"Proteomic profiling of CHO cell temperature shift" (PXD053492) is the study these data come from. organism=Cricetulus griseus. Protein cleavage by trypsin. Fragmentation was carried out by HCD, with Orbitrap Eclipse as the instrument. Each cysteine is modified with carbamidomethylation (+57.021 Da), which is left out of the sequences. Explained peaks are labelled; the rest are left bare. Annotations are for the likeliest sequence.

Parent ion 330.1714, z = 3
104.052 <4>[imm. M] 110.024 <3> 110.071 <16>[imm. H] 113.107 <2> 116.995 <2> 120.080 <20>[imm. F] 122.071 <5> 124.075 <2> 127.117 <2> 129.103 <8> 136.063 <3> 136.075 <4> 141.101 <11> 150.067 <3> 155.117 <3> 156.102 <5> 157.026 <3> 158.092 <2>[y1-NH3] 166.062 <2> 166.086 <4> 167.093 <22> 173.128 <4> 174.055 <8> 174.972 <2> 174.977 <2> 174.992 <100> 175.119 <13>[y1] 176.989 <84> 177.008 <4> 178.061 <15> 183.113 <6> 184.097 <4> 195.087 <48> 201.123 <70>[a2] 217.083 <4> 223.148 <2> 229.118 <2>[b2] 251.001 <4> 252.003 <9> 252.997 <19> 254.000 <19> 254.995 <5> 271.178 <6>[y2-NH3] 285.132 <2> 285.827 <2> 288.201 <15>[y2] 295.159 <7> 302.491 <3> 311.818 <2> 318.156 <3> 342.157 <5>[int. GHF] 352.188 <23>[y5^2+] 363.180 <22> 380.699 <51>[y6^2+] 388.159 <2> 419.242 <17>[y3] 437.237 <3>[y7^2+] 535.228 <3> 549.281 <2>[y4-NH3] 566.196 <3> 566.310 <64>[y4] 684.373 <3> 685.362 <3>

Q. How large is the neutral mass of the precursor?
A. It comes to 987.492 Da, via (m/z − 1.00728) × 3.

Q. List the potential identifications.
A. {"DLGHFMLR": 0.99}